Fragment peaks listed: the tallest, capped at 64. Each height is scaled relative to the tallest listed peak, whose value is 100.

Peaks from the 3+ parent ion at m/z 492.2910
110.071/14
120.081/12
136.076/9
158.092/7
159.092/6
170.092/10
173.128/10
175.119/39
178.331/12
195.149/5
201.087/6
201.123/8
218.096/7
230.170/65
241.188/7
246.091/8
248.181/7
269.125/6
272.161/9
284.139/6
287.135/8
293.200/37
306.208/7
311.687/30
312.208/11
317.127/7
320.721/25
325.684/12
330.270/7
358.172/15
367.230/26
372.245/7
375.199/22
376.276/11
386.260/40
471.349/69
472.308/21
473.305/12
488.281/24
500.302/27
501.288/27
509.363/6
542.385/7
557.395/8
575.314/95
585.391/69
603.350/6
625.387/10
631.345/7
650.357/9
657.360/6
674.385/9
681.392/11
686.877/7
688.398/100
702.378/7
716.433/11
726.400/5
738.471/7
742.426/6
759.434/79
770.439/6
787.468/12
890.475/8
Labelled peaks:
158.092  y1-NH3+
173.128  internal LS-CO
175.119  y1+
201.087  internal AE
201.123  internal LS
218.096  internal NM-CO
230.170  tag ion
246.091  internal NM
272.161  internal ALS
287.135  y2-NH3+
293.200  b3++
317.127  internal NMA
358.172  y3-NH3+
375.199  y3+
471.349  b2+
472.308  internal K[+229.1629]N
488.281  y4+
557.395  a3+
575.314  y5+
585.391  b3+
603.350  internal K[+229.1629]NM
674.385  internal K[+229.1629]NMA
681.392  y10++
688.398  y6+
716.433  b4+
759.434  y7+
770.439  b5-NH3+
787.468  b5+
890.475  y8+
Proposed peptide: LK[+229.1629]NMALSIAER - 99%
Modified residues: a TMT 6/10/11-plex tag on K2; Molecular formula: C61[13C]4H116N17[15N]O18S; Monoisotopic mass: 1473.8540 Da; Mass error: -1.9 ppm; Explained intensity: 65%; Bonds covered: 9 of 10; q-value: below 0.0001; Precursor neutral mass: 1473.851 Da; Order taken from the database: A9-E10

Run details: The sample originates from Homo sapiens. The sample: material: cultured cells. The enzyme used for digestion was trypsin. The spectra come from Orbitrap Fusion Lumos, and fragmentation was by HCD.